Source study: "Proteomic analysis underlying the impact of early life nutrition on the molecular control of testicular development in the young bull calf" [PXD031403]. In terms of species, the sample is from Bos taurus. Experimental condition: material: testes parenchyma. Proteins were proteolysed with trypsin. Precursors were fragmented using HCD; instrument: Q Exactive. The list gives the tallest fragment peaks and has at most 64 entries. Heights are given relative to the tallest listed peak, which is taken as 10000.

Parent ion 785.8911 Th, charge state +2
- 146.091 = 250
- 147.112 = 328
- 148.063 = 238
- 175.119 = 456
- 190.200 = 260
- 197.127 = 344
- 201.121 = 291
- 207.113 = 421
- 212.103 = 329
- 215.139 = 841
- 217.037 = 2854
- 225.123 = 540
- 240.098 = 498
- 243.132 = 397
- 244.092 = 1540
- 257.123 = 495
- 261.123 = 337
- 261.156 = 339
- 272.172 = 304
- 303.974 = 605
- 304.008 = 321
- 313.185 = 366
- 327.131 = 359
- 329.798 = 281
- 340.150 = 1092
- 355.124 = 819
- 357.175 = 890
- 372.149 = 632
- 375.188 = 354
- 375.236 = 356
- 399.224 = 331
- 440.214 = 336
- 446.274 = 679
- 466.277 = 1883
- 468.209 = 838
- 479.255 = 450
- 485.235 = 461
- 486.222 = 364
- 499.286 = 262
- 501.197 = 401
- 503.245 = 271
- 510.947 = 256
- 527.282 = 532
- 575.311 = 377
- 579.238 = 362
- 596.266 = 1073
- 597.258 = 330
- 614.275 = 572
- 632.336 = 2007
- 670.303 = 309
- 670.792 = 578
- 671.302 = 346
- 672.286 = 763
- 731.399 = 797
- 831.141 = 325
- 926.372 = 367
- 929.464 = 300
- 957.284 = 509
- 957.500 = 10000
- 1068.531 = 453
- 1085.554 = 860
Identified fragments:
175.119	y1
375.236	y3
446.274	y4
575.311	y5
632.336	y6
731.399	y7
957.500	y9
479.255	y9^2
1085.554	y10
243.132	b2
486.222	b4
614.275	b5
1068.531	y10-NH3
225.123	b2-H2O
340.150	b3-H2O
468.209	b4-H2O
596.266	b5-H2O
597.258	b5-NH3
215.139	a2
201.121	SL internal
244.092	DQ internal
257.123	QQ internal
357.175	LDQ internal
372.149	DQQ internal
485.235	LDQQ internal
Putative IDs:
  ELDQQPEVGEASLR (prob. 0.99)
Error: +2.7 ppm
Matched intensity: 60%
Bonds covered: 9 of 13
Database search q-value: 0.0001
Source protein: phosphatidylinositol-3,5-bisphosphate 3-phosphatase (MTMR3, A0A3Q1MNY6)
Location: 735-748
Organism: Bos taurus
Measured neutral mass: 1569.768 Da